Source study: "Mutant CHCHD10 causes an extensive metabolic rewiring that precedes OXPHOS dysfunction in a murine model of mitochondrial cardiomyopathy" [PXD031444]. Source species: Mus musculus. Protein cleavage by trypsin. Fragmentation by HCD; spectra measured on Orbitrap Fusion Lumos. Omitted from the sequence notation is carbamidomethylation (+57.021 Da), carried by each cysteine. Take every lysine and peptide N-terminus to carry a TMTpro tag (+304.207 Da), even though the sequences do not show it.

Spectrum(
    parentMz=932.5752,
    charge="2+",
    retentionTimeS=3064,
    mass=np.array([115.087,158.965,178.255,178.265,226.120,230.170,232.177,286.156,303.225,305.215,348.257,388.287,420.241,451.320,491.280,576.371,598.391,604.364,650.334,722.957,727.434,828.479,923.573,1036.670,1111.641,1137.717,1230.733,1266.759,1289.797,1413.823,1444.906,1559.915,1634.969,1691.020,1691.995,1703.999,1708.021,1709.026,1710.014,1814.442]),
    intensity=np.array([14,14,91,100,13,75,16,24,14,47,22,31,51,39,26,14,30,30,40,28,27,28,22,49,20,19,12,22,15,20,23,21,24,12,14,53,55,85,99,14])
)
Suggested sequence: DALKTEFK - 99%
Mods: only the fixed ones | Theoretical neutral mass: 1863.1287 Da | Precursor error: +3.8 ppm | Matched intensity: 35% | Source protein: ATP synthase F(1) complex subunit epsilon, mitochondrial (Atp5f1e, P56382) | Neutral mass: 1863.136 Da
Annotated peaks:
mz,ion
305.215,intact tag
420.241,b1
451.320,y1
491.280,b2
576.371,a3
598.391,y2
604.364,b3
722.957,y7++
727.434,y3
828.479,y4
923.573,precursor-H2O++
1036.670,b4
1137.717,b5
1266.759,b6
1413.823,b7
1444.906,y7